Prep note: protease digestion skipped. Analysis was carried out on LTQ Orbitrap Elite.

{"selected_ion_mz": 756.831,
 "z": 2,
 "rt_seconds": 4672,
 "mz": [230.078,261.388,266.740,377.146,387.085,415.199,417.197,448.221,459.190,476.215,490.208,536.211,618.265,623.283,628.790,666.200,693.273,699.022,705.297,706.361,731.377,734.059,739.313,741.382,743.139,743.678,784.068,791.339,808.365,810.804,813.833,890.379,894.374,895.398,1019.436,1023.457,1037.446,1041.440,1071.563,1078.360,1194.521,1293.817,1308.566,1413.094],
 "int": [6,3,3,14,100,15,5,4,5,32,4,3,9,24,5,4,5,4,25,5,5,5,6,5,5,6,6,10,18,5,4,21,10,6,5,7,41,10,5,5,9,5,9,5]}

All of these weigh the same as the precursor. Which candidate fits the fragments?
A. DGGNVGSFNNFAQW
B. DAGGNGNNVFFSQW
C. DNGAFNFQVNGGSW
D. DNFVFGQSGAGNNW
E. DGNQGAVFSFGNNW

D, sequence DNFVFGQSGAGNNW. Number of matched b and y ions: 2 for A, 1 for B, 3 for C, 14 for D and 4 for E.

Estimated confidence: 99%
Fragment annotation:
490.21: y4
618.27: y6
705.30: y7
890.38: y9
1037.45: y10
230.08: b2
377.15: b3
476.22: b4
623.28: b5
808.37: b7
895.40: b8
1023.46: b10
1194.52: b12
1308.57: b13
1019.44: y10-H2O
459.19: b4-NH3
791.34: b7-NH3
448.22: a4